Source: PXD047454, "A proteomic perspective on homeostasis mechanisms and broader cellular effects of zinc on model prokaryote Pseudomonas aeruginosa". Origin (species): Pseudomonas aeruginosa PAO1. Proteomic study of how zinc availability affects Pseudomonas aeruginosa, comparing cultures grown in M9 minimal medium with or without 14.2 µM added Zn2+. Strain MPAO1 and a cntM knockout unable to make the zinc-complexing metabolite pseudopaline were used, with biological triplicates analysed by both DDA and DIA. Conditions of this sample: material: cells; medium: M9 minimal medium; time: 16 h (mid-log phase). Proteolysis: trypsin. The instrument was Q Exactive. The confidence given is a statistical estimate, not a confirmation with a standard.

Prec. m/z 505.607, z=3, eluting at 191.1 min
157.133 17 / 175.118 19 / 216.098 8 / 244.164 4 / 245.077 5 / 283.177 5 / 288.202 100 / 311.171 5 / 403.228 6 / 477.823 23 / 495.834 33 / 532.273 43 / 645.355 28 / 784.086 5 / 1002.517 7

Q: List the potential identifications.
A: ALNTIDELIEDIR
Confidence: very strong, 99%
Other contenders: none found

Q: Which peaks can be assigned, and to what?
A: 175.118 y1; 288.202 y2; 403.228 y3; 532.273 y4; 645.355 y5; 1002.517 y8; 157.133 a2; 216.098 internal NT; 245.077 internal DE

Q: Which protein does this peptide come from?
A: 3,4-dihydroxy-2-butanone 4-phosphate synthase (ribB, Q9HWX4), residues 2 to 14.

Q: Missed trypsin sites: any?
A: No, none.

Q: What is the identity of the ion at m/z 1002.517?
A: Peak at m/z 1002.517, assigned y8: the last 8 residues (DELIEDIR), charge 1+.